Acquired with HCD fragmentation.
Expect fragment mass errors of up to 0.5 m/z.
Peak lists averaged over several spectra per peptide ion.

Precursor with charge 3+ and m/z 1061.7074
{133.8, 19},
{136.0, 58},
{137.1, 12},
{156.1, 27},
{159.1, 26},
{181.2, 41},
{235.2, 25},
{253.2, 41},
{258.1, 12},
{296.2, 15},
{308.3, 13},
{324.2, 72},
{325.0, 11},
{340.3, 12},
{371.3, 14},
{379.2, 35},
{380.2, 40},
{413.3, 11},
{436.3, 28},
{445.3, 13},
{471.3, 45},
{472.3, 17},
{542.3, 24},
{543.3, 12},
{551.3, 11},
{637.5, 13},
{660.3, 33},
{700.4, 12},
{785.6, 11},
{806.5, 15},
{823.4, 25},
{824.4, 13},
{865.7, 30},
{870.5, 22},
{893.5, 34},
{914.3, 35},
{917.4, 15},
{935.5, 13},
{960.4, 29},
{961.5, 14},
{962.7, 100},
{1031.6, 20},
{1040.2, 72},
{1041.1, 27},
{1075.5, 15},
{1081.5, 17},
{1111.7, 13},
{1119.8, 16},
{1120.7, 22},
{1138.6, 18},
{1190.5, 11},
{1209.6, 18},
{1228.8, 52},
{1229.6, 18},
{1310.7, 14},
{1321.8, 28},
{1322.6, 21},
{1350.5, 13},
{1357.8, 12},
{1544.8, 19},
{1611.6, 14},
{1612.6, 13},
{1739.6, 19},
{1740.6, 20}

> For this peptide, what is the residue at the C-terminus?
H, histidine.

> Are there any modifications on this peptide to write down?
Yes, the peptide has carbamidomethylation on C2, carbamidomethylation on C7, carbamidomethylation on C8, carbamidomethylation on C15, carbamidomethylation on C16, carbamidomethylation on C22 and carbamidomethylation on C23.

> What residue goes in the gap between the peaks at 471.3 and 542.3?
A residue mass of 71.0, that of alanine (A), matches the observed gap of 71.0.

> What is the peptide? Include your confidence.
YC(+57.02)FAWGC(+57.02)C(+57.02)PLEGATC(+57.02)C(+57.02)DDHYSC(+57.02)C(+57.02)PH
Estimated confidence: near certain

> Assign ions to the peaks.
| m/z | ion |
|---|---|
| 136.0 | immonium Y |
| 156.1 | y1 |
| 159.1 | immonium W |
| 235.2 | y2-H2O |
| 253.2 | y2 |
| 296.2 | a2 |
| 324.2 | b2 |
| 413.3 | y3 |
| 471.3 | b3 |
| 472.3 | b3 iso1 |
| 542.3 | b4 |
| 660.3 | y5 |
| 806.5 | y12++ |
| 823.4 | y6 |
| 824.4 | y6 iso1 |
| 870.5 | y14++ |
| 917.4 | b15++ or a7 |
| 960.4 | y7 |
| 961.5 | y7 iso1 |
| 1040.2 | y17++ |
| 1075.5 | y8 |
| 1119.8 | y18++ |
| 1190.5 | y9 |
| 1228.8 | y20++ |
| 1321.8 | y21++ |
| 1350.5 | y10 |
| 1611.6 | y12 |
| 1612.6 | y12 iso1 |
| 1739.6 | y14 |
| 1740.6 | y14 iso1 |

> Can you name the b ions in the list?
b2, b3 and b4.

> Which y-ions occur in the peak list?
y1, y2, y3, y5, y6, y7, y8, y9, y10, y12, y14, y17, y18, y20 and y21.

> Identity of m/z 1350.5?
The ion at m/z 1350.5 is y10, corresponding to the last 10 residues (CDDHYSCCPH), charge 1+.